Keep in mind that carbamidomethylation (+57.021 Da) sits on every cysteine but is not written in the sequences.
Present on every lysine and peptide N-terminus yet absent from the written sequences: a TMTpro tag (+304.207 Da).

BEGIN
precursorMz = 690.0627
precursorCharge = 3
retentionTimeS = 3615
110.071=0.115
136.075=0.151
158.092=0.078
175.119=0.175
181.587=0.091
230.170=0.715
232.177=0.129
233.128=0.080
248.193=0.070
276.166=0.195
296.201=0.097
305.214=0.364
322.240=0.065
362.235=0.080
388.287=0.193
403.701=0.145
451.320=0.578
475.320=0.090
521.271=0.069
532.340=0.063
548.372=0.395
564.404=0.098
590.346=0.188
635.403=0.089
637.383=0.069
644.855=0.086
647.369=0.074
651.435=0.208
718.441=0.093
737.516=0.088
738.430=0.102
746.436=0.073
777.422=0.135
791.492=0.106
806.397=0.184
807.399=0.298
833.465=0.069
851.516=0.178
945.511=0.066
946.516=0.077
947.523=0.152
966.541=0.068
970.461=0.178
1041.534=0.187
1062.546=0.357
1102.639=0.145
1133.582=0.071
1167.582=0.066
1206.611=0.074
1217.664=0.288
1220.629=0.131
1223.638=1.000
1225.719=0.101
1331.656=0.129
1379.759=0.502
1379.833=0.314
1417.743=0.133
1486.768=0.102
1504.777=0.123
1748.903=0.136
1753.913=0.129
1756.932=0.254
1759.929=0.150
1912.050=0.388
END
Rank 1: KSYDDAESLK (very strong)
Calculated mass: 2067.1670 Da
Error: -0.3 ppm
Matched intensity: 24%
Cleavages seen: 7 of 9
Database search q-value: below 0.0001
From protein: DNA topoisomerase 2-beta (Top2b, Q64511)
Protein positions: 529-538
Residues whose order the peaks leave open: S2-D4
Fragment matches: y(1) = 451.320 | y(2) = 564.404 | y(3) = 651.435 | y(5) = 851.516 | y(6) = 966.541 | y(9) = 1331.656 | b(1) = 737.516 | b(4) = 1102.639 | b(5) = 1217.664 | b(6) 2+ = 644.855 | b(7) = 1417.743 | b(8) = 1504.777 | b(8)-H2O = 1486.768 | immonium Y = 136.075 | tag ion = 305.214

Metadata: The origin of the sample is Mus musculus. The peptides come from proteins digested with trypsin. Instrument of acquisition: Orbitrap Fusion Lumos.